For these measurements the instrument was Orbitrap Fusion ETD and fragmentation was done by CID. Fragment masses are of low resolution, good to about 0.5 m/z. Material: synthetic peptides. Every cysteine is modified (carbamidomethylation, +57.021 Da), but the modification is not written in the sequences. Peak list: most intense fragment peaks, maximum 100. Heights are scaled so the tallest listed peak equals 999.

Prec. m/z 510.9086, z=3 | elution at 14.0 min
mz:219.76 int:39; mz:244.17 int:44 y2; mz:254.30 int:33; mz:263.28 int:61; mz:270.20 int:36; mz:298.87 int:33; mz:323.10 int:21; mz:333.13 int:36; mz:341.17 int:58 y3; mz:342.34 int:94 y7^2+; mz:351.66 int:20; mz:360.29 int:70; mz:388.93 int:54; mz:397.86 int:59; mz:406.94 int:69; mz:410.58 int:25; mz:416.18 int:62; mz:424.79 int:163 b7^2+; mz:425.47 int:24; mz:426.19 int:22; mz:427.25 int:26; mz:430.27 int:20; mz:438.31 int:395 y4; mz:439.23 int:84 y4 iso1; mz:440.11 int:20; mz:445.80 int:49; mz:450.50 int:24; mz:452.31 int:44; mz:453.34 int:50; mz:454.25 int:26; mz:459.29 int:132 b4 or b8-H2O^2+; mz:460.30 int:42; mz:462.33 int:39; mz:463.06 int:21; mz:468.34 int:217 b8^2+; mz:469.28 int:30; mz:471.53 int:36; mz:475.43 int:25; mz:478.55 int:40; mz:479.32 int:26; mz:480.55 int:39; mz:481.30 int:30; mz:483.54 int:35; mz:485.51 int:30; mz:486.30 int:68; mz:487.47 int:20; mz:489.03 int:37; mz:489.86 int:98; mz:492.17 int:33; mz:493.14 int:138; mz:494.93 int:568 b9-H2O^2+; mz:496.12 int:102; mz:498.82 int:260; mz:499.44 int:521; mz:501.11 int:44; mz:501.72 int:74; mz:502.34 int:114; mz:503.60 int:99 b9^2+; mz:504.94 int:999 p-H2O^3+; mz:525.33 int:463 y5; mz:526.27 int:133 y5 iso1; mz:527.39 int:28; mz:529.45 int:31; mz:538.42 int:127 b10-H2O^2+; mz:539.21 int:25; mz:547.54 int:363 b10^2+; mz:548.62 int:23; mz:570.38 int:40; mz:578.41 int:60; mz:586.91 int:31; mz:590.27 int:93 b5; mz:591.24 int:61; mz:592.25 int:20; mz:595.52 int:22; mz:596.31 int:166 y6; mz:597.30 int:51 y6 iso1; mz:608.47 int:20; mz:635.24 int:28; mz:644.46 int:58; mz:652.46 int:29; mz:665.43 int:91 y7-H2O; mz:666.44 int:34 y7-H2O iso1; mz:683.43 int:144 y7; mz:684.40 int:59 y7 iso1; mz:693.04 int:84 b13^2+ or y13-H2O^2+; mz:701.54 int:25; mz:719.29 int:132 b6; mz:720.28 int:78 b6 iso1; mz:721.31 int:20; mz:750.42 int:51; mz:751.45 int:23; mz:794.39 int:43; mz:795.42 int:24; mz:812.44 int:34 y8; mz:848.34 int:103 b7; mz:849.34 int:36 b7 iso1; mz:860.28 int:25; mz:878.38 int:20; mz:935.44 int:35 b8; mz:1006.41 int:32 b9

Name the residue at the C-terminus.
Lysine, i.e. K.

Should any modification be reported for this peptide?
The answer is no.

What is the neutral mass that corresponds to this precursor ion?
Multiplying (m/z − 1.00728) by 3 gives a neutral mass of 1529.704 Da.

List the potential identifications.
KSNEMEESASPPPK (confidence 0.99)

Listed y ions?
y2, y3, y4, y5, y6, y7 and y8.